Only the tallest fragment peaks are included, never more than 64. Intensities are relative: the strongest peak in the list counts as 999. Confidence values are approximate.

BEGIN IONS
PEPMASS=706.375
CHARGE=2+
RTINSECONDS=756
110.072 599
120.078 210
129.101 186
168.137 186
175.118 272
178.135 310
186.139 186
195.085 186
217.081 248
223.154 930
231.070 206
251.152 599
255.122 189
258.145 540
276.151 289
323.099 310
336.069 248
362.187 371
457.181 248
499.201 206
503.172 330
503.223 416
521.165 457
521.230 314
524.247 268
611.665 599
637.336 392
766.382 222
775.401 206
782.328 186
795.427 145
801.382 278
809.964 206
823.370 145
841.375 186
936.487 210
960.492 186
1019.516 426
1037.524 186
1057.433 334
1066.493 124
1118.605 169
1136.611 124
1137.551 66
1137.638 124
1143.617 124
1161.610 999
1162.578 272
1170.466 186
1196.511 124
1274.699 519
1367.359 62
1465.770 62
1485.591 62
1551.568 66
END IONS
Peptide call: HIESGLEGLTVEK
Confidence: very strong
Theoretical neutral mass: 1410.7355 Da
Explained intensity: 46%
Stretches of unproven order: E3-G5, G8-L9, E12-K13
Marked peaks:
ion	m/z
y(2)	276.15
y(11)	1161.61
y(12)	1274.70
b(2)	251.15
b(5)	524.25
b(6)	637.34
b(7)	766.38
b(9)	936.49
b(10)	1037.52
b(11)	1136.61
y(2)-H2O	258.15
y(11)-H2O	1143.62
b(3)-H2O	362.19
b(10)-H2O	1019.52
b(11)-H2O	1118.61
a(2)	223.15
H immonium	110.07

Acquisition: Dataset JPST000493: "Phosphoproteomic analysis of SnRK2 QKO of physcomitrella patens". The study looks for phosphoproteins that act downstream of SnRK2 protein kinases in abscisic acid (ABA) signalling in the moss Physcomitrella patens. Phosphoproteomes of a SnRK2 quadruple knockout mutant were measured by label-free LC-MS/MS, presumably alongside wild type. Sample conditions: organism: Physcomitrella patens. The digesting enzyme was trypsin. Instrument for these spectra: TripleTOF 5600.